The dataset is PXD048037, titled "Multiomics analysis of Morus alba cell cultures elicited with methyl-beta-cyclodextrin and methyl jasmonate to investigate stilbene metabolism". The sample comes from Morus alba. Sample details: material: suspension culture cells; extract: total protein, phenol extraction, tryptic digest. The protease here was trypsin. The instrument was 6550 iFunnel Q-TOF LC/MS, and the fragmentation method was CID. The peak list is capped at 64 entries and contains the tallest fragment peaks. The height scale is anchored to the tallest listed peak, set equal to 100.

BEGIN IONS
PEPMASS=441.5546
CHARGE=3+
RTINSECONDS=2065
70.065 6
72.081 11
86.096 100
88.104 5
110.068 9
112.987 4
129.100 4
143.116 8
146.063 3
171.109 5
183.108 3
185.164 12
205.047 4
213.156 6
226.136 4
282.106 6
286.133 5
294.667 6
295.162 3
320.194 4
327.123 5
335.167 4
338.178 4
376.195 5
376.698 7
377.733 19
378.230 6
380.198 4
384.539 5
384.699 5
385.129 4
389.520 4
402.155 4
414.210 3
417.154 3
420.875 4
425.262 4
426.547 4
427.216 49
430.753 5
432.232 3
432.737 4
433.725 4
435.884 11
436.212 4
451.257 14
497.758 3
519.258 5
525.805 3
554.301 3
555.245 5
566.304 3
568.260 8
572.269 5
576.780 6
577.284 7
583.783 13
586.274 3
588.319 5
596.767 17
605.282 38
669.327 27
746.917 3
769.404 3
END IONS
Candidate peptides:
- LGDK(carb)DYHLYR - good
Elemental formula: C59H87N17O18
Theoretical neutral mass: 1321.6415 Da
Explained intensity: 49%
Source protein: Protein groES (L484_013551, W9R2W1)
Location: 78-87
Fragment assignments: 86.096: imm L/I, 110.068: imm H, 143.116: a2+, 171.109: b2+, 226.136: y3++, 286.133: b3+, 294.667: y4++, 338.178: y2+, 376.195: y5++, 414.210: int(YHL), 435.884: precursor-NH3+++, 451.257: y3+, 519.258: y7++, 555.245: b5-NH3+, 568.260: y8-NH3++, 572.269: b5+, 576.780: y8++, 577.284: y8++ isotope, 588.319: y4+, 596.767: y9-NH3++, 605.282: y9++